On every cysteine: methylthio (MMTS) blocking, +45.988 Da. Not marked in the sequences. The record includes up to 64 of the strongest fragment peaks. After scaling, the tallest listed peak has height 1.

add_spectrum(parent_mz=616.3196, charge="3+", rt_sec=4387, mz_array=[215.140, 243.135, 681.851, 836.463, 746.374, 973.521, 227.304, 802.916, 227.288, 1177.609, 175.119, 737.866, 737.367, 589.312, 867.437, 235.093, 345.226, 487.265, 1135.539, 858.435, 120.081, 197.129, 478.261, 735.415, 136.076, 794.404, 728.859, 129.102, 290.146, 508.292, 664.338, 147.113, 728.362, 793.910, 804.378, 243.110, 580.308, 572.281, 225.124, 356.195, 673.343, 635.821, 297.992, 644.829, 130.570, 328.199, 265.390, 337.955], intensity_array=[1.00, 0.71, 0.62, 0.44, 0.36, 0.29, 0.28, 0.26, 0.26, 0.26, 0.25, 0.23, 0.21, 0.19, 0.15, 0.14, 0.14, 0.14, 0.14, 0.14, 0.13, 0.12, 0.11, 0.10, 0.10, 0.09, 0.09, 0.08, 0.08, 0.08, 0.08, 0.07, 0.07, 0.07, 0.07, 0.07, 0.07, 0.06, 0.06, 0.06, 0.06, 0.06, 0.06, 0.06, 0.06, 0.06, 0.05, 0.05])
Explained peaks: 175.12 is y1 +R, 345.23 is y3 +AV, 508.29 is y4 +Y, 735.42 is y6 +NL, 836.46 is y7 +T, 973.52 is y8 +H, 487.27 is y8++, 1177.61 is y10 +GF, 589.31 is y10++, 681.85 is y12++ +GQ, 746.37 is y13++ +E, 802.92 is y14++ +I, 867.44 is y15++ +E, 243.14 is b2 +LE, 328.20 is y3-NH3, 478.26 is y8-H2O++, 580.31 is y10-H2O++, 644.83 is y11-NH3++, 673.34 is y12-NH3++, 737.37 is y13-H2O++, 737.87 is y13-NH3++, 793.91 is y14-H2O++, 794.40 is y14-NH3++, 858.44 is y15-H2O++, 225.12 is b2-H2O, 215.14 is a2, 243.11 is GQG internal, 120.08 is imm(F), 136.08 is imm(Y)
Assignment: LEIEGQGFHTNLYAVR
Estimated probability: 0.99
Modifications: none
Molecular formula: C83H127N23O25
Calculated mass: 1845.9373 Da
Bonds covered: 11 of 15

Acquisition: Biological source: Arabidopsis thaliana. Experimental condition: strain: Col-0; material: seedlings, 7-day-old; extract: streptavidin pull-down of biotinylated proteins, on-bead trypsin digest. Digest: trypsin. Instrument and fragmentation method: Orbitrap Exploris 480, HCD.